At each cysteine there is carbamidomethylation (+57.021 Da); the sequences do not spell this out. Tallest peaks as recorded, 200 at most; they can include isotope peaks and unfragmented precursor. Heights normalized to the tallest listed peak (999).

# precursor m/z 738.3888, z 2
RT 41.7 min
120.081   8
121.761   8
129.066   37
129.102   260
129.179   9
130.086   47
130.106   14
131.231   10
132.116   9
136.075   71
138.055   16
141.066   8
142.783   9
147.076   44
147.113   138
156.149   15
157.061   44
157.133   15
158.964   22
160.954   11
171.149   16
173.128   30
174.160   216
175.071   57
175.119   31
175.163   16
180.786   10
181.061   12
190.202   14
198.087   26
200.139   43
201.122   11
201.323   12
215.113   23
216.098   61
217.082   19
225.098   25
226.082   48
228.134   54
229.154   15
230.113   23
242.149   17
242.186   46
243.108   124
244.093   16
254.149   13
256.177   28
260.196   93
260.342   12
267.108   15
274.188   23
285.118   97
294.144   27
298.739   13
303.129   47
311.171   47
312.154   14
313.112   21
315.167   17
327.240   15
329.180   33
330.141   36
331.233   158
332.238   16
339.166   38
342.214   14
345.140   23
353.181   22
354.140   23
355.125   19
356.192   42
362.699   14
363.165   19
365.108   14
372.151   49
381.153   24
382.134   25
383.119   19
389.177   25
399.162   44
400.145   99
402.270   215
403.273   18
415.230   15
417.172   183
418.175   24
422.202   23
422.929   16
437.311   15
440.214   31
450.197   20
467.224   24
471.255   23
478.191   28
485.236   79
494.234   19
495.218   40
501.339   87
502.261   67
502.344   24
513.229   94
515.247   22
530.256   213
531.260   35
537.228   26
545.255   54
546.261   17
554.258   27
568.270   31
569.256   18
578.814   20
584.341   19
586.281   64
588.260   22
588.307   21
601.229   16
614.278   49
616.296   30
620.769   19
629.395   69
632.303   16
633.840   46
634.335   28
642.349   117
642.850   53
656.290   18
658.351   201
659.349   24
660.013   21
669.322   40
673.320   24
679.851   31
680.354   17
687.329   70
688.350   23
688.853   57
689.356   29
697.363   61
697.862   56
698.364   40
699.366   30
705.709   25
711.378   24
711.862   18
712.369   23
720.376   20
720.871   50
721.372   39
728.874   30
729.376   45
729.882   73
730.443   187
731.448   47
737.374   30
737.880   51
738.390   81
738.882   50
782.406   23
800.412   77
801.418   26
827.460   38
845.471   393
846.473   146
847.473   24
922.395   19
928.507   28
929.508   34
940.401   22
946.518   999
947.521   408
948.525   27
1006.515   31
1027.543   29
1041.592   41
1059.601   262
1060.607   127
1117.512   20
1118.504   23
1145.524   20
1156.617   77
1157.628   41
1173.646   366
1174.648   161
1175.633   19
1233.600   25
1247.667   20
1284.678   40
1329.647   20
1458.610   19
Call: SSQNLTDTQVAAIK
P(correct): 0.99
Also possible: none found
Modified residues: none | Error: +0.2 ppm | Backbone bonds with an ion: 12 of 13 | Residues whose order the peaks leave open: none
Fragment matches:
ion	m/z
y1+	147.11
y2+	260.20
y3+	331.23
y4+	402.27
y5+	501.34
y6+	629.40
y7+	730.44
y8+	845.47
y9+	946.52
y10+	1059.60
y11+	1173.65
b2+	175.07
b3+	303.13
b4+	417.17
b5+	530.26
y1-H2O+	129.10
y1-NH3+	130.09
y2-H2O+	242.19
y8-H2O+	827.46
y9-H2O+	928.51
y10-H2O+	1041.59
y11-NH3+	1156.62
y11-NH3++	578.81
y12-NH3+	1284.68
y12-H2O++	642.35
b2-H2O+	157.06
b3-H2O+	285.12
b4-H2O+	399.16
b4-NH3+	400.15
b5-NH3+	513.23
b6-NH3+	614.28
a2+	147.08
a4+	389.18
a5+	502.26
parent-H2O++	729.38
parent++	738.39
internal SQ-H2O	198.09
internal NL-CO	200.14
internal QN-CO	215.11
internal SQ	216.10
internal TD	217.08
internal NL	228.13
internal TQ	230.11
internal VAA	242.15
internal QN	243.11
internal NLT-H2O	311.17
internal NLT	329.18
internal SQN	330.14
internal DTQ	345.14
internal QNL	356.19
y1-H2O+ isotope	130.11
y3+ isotope	332.24
y4+ isotope	403.27
b4+ isotope	418.18
y5+ isotope	502.34
b5+ isotope	531.26
y12-H2O++ isotope	642.85
parent-H2O++ isotope	729.88
y7+ isotope	731.45
y8+ isotope	846.47
y8+ 2nd isotope	847.47
y9+ isotope	947.52
y9+ 2nd isotope	948.53
y10+ isotope	1060.61
y11-NH3+ isotope	1157.63
y11+ isotope	1174.65

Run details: For digestion, trypsin was used. Recorded on Q Exactive HF.